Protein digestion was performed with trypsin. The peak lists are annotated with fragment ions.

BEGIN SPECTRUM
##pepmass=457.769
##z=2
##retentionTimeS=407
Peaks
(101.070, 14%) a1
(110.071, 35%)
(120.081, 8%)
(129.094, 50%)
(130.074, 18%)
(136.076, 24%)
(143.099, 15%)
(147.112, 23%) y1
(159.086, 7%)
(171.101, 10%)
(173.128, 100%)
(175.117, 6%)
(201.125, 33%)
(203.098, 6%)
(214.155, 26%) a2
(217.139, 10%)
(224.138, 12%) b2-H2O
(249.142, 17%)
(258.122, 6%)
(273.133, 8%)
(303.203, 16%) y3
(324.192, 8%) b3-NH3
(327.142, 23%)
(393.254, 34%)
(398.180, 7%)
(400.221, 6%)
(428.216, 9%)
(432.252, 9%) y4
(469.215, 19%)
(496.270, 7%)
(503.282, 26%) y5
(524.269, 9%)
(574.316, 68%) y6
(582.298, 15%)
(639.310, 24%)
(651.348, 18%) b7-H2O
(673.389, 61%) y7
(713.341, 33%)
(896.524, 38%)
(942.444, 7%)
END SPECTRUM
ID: QIVAAEGVK, probability 0.99
Elemental formula: C40H71N11O13; Theoretical neutral mass: 913.5233 Da; Bond coverage: 6 of 8